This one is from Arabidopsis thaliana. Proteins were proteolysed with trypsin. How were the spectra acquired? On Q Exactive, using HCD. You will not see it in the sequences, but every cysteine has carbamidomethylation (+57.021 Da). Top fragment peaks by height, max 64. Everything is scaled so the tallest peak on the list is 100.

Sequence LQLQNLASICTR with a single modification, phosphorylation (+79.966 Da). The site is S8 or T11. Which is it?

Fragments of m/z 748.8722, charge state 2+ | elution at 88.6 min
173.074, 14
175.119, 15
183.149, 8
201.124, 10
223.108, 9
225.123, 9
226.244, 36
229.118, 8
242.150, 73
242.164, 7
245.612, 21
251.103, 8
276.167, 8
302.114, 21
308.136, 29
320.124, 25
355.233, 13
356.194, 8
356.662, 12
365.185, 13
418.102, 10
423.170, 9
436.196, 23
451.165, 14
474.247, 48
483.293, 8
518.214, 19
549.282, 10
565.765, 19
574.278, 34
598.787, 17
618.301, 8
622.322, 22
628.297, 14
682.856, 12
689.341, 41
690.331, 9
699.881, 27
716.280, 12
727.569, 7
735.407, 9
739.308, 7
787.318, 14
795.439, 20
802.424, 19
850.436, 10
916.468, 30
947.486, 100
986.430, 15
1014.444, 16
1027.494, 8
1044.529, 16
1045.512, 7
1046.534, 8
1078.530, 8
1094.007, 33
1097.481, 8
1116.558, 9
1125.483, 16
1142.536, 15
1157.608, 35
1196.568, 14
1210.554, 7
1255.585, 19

Judged by y2 at 276.167, y3 at 436.196 and y4 at 549.282, the fit is to S8 and not to T11. LQLQNLAS[+79.9663]ICTR, modified at S8.

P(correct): 0.99
Peaks accounted for: 175.119 is y1, 276.167 is y2, 436.196 is y3, 549.282 is y4, 716.280 is y5, 787.318 is y6, 1014.444 is y8, 1255.585 is y10, 628.297 is y10 2+, 242.150 is b2, 355.233 is b3, 483.293 is b4, 618.301 is y5-H3PO4, 689.341 is y6-H3PO4, 802.424 is y7-H3PO4, 916.468 is y8-H3PO4, 1125.483 is y9-NH3, 1157.608 is y10-H3PO4, 225.123 is b2-NH3, 699.881 is parent-H3PO4 2+, 356.194 is int(LQN)